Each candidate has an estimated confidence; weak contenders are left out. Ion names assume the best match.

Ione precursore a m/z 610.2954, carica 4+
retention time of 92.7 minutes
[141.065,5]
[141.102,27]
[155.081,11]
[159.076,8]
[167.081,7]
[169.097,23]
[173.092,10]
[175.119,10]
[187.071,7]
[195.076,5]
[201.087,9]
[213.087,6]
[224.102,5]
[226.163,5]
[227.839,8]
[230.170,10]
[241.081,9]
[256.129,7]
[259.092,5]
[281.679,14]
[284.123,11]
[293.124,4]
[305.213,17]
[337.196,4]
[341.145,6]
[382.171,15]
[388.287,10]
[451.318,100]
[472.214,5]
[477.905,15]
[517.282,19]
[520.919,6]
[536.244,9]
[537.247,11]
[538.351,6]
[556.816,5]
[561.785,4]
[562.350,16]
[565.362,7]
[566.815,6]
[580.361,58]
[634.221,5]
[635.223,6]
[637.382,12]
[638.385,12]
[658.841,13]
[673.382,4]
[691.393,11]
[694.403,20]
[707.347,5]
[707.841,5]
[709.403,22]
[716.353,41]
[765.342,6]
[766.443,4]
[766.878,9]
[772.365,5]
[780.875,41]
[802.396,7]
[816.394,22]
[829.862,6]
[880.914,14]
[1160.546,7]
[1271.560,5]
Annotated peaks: none
Proposed sequence: not identified

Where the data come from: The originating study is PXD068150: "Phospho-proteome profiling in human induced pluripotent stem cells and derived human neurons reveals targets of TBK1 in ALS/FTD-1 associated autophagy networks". Source species: Homo sapiens. Sample details: method: TMTpro 18-plex, Orbitrap HCD MS2. The peptides come from proteins digested with trypsin. Tandem mass spectra were obtained by HCD.